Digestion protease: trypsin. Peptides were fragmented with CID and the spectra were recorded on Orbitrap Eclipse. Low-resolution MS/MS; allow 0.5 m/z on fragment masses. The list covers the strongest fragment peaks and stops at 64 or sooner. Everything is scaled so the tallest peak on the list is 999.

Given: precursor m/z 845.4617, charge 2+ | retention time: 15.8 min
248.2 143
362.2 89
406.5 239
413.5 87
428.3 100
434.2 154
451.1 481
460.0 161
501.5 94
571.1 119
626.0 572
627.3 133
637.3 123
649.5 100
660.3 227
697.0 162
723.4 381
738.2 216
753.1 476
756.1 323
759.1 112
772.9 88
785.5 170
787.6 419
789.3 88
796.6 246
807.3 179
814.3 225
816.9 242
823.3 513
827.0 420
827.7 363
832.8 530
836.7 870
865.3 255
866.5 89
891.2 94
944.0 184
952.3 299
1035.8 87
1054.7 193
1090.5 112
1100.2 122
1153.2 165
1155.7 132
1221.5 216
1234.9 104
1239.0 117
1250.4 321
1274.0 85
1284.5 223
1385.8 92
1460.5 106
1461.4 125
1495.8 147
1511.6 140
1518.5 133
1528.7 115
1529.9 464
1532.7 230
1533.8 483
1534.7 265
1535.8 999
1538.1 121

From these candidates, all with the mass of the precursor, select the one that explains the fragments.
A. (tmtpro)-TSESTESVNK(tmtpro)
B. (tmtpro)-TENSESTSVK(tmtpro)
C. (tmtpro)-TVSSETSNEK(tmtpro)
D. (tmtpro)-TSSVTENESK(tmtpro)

B, (tmtpro)-TENSESTSVK(tmtpro). Counting the matched b and y ions gives 3 for A, 10 for B, 3 for C and 3 for D.

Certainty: 99%
Annotation: 434.2 (y1-NH3) | 451.1 (y1) | 637.3 (y3) | 807.3 (y5-H2O) | 836.7 (precursor-H2O^2) | 865.3 (b5) | 866.5 (b5 iso1) | 952.3 (b6) | 1221.5 (b9-H2O) | 1284.5 (y9)